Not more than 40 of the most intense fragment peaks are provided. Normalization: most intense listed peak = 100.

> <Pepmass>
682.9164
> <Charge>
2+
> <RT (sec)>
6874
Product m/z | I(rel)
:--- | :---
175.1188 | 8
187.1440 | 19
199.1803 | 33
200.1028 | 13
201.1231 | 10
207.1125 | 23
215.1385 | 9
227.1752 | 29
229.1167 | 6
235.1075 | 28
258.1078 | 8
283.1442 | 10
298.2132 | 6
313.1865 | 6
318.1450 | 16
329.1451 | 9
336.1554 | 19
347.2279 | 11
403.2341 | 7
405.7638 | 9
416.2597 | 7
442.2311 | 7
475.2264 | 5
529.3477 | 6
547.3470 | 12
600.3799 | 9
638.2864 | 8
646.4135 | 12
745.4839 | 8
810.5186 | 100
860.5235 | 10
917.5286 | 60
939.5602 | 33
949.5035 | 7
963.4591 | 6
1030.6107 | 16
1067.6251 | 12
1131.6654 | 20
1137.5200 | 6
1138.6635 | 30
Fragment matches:
mz,ion
810.5186,y7
199.1803,a2
939.5602,y8
1138.6635,y10
227.1752,b2
200.1028,internal AQ
1067.6251,y9
329.1451,internal AQE
405.7638,y7^2
600.3799,y5
175.1188,y1
258.1078,internal QE
442.2311,internal LAQE
416.2597,y3
298.2132,b3
529.3477,y4
313.1865,internal LAQ
Peptide candidates:
  ILAQEPIAIQLR (0.99)
Formula: C62H109N17O17
Monoisotopic mass: 1363.8187 Da
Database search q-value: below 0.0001
Residues whose order the peaks leave open: P6-I7, Q10-L11
Likely interfering peptide: YATLGDVVTVTVK, 2+, precursor 683.38. Ions: b2 235.1075, b3 336.1554, y3 347.2279, y5 547.3470, y6 646.4135, y7 745.4839, y9 917.5286, y10 1030.6107, y11 1131.6654

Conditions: The sample derives from Aquifex aeolicus. The sample: strain: VF5; material: cells; medium: SME mineral medium with thiosulfate under H2/CO2; time: late exponential phase; extract: total protein extract (5% SDS), S-Trap digestion. The proteins had been digested by trypsin. Instrument = Q Exactive; fragmentation = HCD.